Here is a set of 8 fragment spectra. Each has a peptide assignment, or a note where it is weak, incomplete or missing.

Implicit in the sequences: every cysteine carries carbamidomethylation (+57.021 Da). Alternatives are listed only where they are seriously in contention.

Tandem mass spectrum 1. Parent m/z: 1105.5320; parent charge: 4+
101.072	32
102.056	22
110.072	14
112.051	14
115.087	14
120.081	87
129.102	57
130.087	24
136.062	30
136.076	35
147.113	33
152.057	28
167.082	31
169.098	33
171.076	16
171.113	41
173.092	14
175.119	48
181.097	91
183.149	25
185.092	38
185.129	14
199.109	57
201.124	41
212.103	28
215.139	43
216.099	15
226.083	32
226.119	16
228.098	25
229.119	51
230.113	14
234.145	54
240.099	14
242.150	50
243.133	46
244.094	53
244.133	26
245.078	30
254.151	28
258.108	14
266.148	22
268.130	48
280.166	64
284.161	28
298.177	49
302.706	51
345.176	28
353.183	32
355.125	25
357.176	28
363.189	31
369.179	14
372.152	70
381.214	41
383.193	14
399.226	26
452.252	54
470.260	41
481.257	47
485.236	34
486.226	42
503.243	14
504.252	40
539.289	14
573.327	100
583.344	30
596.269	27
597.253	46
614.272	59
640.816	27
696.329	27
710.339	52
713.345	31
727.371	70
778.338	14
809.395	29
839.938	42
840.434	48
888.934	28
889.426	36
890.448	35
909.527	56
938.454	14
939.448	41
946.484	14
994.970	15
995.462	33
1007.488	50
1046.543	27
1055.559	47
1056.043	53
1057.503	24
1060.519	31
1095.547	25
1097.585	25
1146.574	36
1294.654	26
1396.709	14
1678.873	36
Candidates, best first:
  LENEQIVESALDEDGTSPTVTAIQTPSVEVEEPRT[Phospho]PIESK picked at isotope +1 (very likely, 90%)
Explained intensity: 48%
Assigned peaks: y1 147.113; y2 234.145; y3 363.189; y5 573.327; y8 1007.488; y8^2+ 504.252; y15^2+ 888.934; y16^2+ 939.448; y19^2+ 1095.547; y23^2+ 1294.654; b2 243.133; b3 357.176; b4 486.226; b5 614.272; b6 727.371; y1-18 129.102; y1-17 130.087; y3-18 345.176; y3-18^2+ 173.092; y8-98 909.527; y15-98 1678.873; y15-98^2+ 839.938; y16-98^2+ 890.448; y17-17^2+ 994.970; y19-98^2+ 1046.543; b5-18 596.269; b5-17 597.253; b6-17 710.339; b7-17 809.395; b8-17 938.454; a2 215.139; internal PTV-18 280.166; internal PSV 284.161; internal PTV 298.177; internal NEQ 372.152; internal PTVT 399.226; internal EQIV 470.260; internal NEQI 485.236; internal PTVTAI 583.344; imm Q 101.072; imm E 102.056; y15-98^2+ iso1 840.434

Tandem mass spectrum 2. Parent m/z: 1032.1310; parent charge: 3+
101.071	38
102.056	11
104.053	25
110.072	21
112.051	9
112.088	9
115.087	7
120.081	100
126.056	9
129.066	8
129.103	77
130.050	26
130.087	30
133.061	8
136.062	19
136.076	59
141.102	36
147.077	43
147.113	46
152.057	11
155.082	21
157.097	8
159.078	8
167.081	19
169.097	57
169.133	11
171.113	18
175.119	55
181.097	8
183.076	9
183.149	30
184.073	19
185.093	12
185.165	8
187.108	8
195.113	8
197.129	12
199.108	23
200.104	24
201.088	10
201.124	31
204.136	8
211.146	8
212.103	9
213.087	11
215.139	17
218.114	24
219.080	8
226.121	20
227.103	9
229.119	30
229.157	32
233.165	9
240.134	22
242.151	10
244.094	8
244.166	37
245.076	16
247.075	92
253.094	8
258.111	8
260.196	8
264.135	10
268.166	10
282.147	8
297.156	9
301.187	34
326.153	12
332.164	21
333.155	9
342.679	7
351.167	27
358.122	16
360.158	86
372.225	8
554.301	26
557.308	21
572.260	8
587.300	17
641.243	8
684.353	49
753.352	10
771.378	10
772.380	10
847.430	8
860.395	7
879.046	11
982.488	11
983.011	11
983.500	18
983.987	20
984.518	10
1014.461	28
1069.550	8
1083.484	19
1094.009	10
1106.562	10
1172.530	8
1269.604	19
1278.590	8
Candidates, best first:
  MDIVPPSS[Phospho]PPRPGQVDDADTEHDGQAPGK picked at isotope +1 (likely, 65%)
  MDIVPPS[Phospho]SPPRPGQVDDADTEHDGQAPGK picked at isotope +1 (long shot, 15%)
  something unlisted (long shot, 20%)
Same sequence; the site is what is uncertain.
Assigned peaks for the leading candidate: y1 147.113; y2 204.136; y3 301.187; y4 372.225; y6 557.308; y21^2+ 1094.009; b2 247.075; b3 360.158; y1-18 129.103; y1-17 130.087; y2-17 187.108; a2 219.080; a3 332.164; internal APG 226.121; internal PPS-18 264.135; internal PPS 282.147; internal QAP 297.156; imm Q 101.071; imm E 102.056; imm M 104.053; imm H 110.072; imm R-17 112.088

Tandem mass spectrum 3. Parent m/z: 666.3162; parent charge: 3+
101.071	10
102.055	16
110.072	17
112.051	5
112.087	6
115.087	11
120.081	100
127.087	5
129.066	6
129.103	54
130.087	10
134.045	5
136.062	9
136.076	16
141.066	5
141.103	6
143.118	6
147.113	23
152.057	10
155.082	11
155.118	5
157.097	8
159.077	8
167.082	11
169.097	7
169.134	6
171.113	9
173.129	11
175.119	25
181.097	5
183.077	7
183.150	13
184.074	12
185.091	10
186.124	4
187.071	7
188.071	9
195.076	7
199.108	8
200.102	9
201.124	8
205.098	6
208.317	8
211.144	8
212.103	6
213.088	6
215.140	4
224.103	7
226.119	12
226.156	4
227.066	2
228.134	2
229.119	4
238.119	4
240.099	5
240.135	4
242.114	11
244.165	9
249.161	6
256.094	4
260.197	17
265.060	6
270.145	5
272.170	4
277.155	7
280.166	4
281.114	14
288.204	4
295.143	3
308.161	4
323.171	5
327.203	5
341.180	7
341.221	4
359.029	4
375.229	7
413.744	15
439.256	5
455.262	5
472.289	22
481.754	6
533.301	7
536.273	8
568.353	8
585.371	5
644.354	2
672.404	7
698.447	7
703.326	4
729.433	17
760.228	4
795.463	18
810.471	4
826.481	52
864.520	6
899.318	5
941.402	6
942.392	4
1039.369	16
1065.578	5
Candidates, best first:
  S[Phospho]RTETEDASLPGSLPSLR picked at isotope +1 (toss-up, 50%)
  SRTET[Phospho]EDASLPGSLPSLR picked at isotope +1 (long shot, 30%)
  SRT[Phospho]ETEDASLPGSLPSLR picked at isotope +1 (long shot, 15%)
Same sequence; the site is what is uncertain.
Assigned peaks for the leading candidate: y1 175.119; y2 288.204; y4 472.289; y5 585.371; y6 672.404; y7 729.433; y8 826.481; y8^2+ 413.744; b7 899.318; y4-17 455.262; y4-17^2+ 228.134; y5-17 568.353; b9-18 1039.369; imm E 102.055; imm R-17 112.087

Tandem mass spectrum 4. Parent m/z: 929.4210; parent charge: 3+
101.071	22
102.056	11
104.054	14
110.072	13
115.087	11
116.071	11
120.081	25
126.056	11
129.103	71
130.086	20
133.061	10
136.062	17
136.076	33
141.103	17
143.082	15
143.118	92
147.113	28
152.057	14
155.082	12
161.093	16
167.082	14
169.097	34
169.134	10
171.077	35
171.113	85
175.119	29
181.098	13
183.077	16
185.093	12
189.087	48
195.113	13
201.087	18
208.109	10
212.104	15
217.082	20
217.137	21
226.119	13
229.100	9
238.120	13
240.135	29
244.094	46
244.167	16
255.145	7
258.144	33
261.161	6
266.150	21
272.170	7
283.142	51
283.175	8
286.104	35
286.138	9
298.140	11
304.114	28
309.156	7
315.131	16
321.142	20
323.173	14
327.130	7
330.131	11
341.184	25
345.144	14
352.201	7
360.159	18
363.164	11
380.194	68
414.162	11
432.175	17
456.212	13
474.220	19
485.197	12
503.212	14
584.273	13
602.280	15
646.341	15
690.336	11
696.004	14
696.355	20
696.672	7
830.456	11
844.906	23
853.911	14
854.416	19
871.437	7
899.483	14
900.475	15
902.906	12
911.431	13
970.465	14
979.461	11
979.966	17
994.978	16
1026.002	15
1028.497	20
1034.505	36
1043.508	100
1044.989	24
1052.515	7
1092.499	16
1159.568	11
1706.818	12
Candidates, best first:
  AVSTDQPPANPMFATS[Phospho]NSSRPTTAEK picked at isotope +1 (long shot, 30%)
  AVSTDQPPANPMFATSNSS[Phospho]RPTTAEK picked at isotope +1 (long shot, 30%)
  AVSTDQPPANPMFATSNS[Phospho]SRPTTAEK picked at isotope +1 (long shot, 20%)
  AVSTDQPPANPMFAT[Phospho]SNSSRPTTAEK picked at isotope +1 (long shot, 5%)
  something unlisted (long shot, 15%)
Same sequence; the site is what is uncertain.
Assigned peaks for the leading candidate: y1 147.113; y6 646.341; y16^2+ 902.906; y20^2+ 1092.499; b2 171.113; b3 258.144; b5 474.220; b6 602.280; y1-18 129.103; y1-17 130.086; y11-98 1159.568; y16-98 1706.818; y16-98^2+ 853.911; y19-98^2+ 994.978; y20-98^2+ 1043.508; b3-18 240.135; b4-18 341.184; b5-18 456.212; b6-18 584.273; a2 143.118; internal PPA 266.150; internal PAN 283.142; internal STD-18 286.104; internal STD 304.114; internal QPP 323.173; internal PPAN 380.194; internal STDQ 432.175; imm Q 101.071; imm E 102.056; imm M 104.054; imm F 120.081; y16-98^2+ iso1 854.416

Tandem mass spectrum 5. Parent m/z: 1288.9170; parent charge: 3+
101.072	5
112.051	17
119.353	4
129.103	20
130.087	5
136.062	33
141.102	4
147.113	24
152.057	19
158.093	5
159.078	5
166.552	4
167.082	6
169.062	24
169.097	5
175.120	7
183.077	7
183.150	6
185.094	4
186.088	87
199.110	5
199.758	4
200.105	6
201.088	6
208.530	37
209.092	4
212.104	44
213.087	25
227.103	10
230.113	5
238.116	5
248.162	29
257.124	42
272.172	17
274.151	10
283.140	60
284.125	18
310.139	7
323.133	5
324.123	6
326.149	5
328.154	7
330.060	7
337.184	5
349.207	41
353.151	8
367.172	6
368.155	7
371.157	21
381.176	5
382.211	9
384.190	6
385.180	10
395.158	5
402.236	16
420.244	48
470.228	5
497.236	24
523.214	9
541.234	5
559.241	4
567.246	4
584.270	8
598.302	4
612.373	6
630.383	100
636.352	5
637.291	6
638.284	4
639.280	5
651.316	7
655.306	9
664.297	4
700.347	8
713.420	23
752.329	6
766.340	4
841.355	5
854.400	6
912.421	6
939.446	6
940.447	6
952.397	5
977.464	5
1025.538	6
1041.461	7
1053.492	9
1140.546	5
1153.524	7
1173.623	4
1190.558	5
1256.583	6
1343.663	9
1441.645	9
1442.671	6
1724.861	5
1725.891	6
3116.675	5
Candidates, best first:
  GQAQPETAANANAEEPDASSTPNAVDATTNGAT[Phospho]PIATTK picked at isotope +2 (likely, 75%)
  GQAQPETAANANAEEPDASSTPN[Deamidated]AVDATTNGAT[Phospho]PIATTK picked at isotope +1 (long shot, 15%)
  something unlisted (long shot, 10%)
The extra dalton could be deamidation or an isotope peak.
Assigned peaks for the leading candidate: y1 147.113; y2 248.162; y3 349.207; y4 420.244; y6 630.383; y9 939.446; y9^2+ 470.228; y10 1053.492; y14 1441.645; b2 186.088; b3 257.124; b4 385.180; b9 854.400; b12 1153.524; y1-18 129.103; y1-17 130.087; y4-18 402.236; y6-18 612.373; y7-98 713.420; y13-17^2+ 655.306; y14-98 1343.663; y18-98 1724.861; b2-17 169.062; b4-18 367.172; b4-17 368.155; b8-17 766.340; a2 158.093; internal AE-18 183.077; internal AE 201.088; internal PE-18 209.092; internal PN 212.104; internal PD 213.087; internal PE 227.103; internal PNA 283.140; internal PDA 284.125; internal PDAS 371.157; internal TPNA 384.190; internal PNAVD 497.236; internal PETAAN 584.270; imm Q 101.072; y9 iso1 940.447

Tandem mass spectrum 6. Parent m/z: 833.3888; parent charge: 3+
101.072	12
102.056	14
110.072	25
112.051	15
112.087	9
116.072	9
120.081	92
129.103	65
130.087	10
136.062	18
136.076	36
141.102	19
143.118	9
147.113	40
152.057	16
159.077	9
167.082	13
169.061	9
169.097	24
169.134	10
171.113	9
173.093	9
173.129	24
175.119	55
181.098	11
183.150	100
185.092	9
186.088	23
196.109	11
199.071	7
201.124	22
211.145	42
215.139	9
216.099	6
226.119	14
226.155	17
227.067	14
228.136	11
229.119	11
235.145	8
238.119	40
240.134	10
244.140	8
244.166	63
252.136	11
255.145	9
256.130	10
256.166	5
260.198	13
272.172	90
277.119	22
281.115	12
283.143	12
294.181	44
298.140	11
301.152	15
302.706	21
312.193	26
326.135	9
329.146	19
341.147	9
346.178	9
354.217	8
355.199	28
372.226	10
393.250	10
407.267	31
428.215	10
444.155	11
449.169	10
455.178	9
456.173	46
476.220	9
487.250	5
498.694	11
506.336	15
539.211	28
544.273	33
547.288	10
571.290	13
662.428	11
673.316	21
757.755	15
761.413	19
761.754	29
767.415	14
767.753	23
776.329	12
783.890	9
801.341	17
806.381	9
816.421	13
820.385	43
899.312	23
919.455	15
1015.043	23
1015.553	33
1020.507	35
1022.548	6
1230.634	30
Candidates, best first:
  VYT[Phospho]PAGDDPASIPITVFEGDQPK picked at isotope +1 (near certain, 99%)
Explained intensity: 42%
Assigned peaks: y1 147.113; y2 244.166; y3 372.226; y4 487.250; y5 544.273; y6 673.316; y7 820.385; y8 919.455; y9 1020.507; y11 1230.634; b3 444.155; b8 899.312; y1-18 129.103; y1-17 130.087; y2-18 226.155; y3-18 354.217; y3-17 355.199; b3-98 346.178; b6-98 571.290; b8-98 801.341; a2 235.145; internal PAG 226.119; internal PAS-18 238.119; internal PAS 256.130; internal PIT-18 294.181; internal PIT 312.193; internal DQP 341.147; internal FEGD 449.169; internal PAGDD 456.173; imm Q 101.072; imm E 102.056; imm F 120.081; imm Y 136.076

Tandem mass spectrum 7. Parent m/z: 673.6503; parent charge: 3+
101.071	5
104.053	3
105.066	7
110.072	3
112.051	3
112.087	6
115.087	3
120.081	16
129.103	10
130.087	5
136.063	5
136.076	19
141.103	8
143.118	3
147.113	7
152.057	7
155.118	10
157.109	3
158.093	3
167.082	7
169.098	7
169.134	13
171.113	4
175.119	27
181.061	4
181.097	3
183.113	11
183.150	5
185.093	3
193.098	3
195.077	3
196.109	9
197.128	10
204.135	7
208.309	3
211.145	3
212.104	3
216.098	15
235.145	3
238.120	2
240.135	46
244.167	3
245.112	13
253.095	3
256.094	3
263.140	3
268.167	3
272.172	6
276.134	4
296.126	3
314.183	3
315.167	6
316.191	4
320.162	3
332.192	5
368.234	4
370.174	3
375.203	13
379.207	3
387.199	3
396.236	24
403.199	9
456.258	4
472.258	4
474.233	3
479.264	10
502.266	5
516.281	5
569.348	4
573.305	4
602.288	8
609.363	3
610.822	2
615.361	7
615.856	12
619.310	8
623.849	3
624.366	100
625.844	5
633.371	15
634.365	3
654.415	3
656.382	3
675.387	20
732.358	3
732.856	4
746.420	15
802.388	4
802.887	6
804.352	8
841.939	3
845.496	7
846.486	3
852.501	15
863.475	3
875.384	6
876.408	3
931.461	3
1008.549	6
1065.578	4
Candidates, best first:
  APS[Phospho]PERTPLLASDQSPDR picked at isotope +2 (toss-up, 50%)
  APSPERT[Phospho]PLLASDQSPDR picked at isotope +2 (long shot, 30%)
  something unlisted (long shot, 20%)
Same sequence; the site is what is uncertain.
Assigned peaks for the leading candidate: y1 175.119; y3 387.199; y4 474.233; y5 602.288; y7 804.352; y8 875.384; b2 169.098; y1-18 157.109; y1-17 158.093; y3-17 370.174; b3-98 238.120; a2 141.103; imm Q 101.071; imm R-17 112.087

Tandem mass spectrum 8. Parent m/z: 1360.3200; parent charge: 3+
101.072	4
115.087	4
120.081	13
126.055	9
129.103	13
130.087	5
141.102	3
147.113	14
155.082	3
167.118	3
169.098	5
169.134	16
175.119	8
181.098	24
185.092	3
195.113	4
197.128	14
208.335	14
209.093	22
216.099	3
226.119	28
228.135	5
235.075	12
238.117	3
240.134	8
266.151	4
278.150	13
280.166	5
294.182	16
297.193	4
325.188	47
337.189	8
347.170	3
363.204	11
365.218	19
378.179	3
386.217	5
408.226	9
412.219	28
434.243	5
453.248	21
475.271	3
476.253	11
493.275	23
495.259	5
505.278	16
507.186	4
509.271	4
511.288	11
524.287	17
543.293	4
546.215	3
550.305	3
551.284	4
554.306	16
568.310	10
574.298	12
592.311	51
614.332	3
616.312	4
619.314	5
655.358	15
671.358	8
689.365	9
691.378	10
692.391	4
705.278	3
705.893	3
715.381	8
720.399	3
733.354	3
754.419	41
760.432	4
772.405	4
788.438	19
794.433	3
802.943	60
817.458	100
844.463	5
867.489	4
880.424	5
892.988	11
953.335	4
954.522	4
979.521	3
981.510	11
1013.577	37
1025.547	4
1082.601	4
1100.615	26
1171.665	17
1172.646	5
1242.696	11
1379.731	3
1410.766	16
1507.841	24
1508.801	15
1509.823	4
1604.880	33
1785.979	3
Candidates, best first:
  SM[Oxidation]SGQSFDDVFGPSLNVPVQSPT[Phospho]PPPAAASPVPQVQAFK picked at isotope +1 (likely, 65%)
  SM[Oxidation]SGQS[Phospho]FDDVFGPSLNVPVQSPTPPPAAASPVPQVQAFK picked at isotope +1 (long shot, 10%)
  SM[Oxidation]SGQSFDDVFGPSLNVPVQS[Phospho]PTPPPAAASPVPQVQAFK picked at isotope +1 (long shot, 10%)
  something unlisted (long shot, 15%)
Same sequence; the site is what is uncertain.
Assigned peaks for the leading candidate: y1 147.113; y2 294.182; y3 365.218; y4 493.275; y6 720.399; y7 817.458; y9 1013.577; y10 1100.615; y11 1171.665; y12 1242.696; y14 1410.766; y14^2+ 705.893; y15 1507.841; y15^2+ 754.419; y16 1604.880; y16^2+ 802.943; b2 235.075; b5 507.186; y1-18 129.103; y1-17 130.087; y4-17 476.253; y10-18 1082.601; y16-17^2+ 794.433; y17-98^2+ 844.463; y18-98^2+ 892.988; b9-18 953.335; internal PA-28 141.102; internal GP 155.082; internal PP-28 167.118; internal PA 169.098; internal VP-28 169.134; internal PS 185.092; internal PP 195.113; internal VP 197.128; internal QS 216.099; internal PQ 226.119; internal LN 228.135; internal PAA 240.134; internal PPA 266.151; internal PVQ 325.188; internal PPAA 337.189; internal QAF 347.170; internal PPPA 363.204; internal PPAAA 408.226; internal PSLN 412.219; internal PPPAA 434.243; internal PQVQ 453.248; internal PPAAAS 495.259; internal PPPAAA 505.278; internal PVQSP 509.271; internal PSLNV 511.288; internal PQVQA 524.287; imm Q 101.072; imm F 120.081

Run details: The sample is from Neurospora crassa. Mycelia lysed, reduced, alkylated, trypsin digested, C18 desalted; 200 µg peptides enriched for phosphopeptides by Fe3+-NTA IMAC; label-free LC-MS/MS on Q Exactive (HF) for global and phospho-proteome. Digest: trypsin.